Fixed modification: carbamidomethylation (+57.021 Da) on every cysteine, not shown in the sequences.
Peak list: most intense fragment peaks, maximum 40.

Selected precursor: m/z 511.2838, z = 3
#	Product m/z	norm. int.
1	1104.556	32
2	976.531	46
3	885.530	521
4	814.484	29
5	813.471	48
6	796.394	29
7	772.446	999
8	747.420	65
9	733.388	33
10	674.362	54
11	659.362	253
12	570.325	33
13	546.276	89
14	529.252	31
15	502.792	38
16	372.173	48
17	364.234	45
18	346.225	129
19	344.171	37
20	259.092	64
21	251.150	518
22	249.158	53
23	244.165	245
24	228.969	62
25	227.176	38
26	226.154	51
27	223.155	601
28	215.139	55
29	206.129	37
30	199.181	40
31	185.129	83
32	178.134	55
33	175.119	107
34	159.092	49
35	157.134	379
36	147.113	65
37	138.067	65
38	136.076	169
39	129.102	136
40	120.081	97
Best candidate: ALEELYAKQEIPK (high)
Modifications: none
Chemical formula: C70H114N16O22
Calculated mass: 1530.8294 Da
Error: +0.1 ppm
Intensity explained: 22%
Backbone bonds with an ion: 4 of 12
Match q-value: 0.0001
Neutral mass: 1530.830 Da
Residues the ladder does not order: A1-L2, E3-Y6, A7-I11
Assignments: 129.102: y1-18, 136.076: Imm-Y, 147.113: y1, 157.134: a2, 185.129: b2, 226.154: y2-18, 244.165: y2, 674.362: y11^2, 813.471: y7

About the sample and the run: Sample details: organism: Metallosphaera javensis; material: whole cells; treatment: none (host monoculture). enzyme=trypsin. Acquired on Orbitrap Exploris 480 with HCD.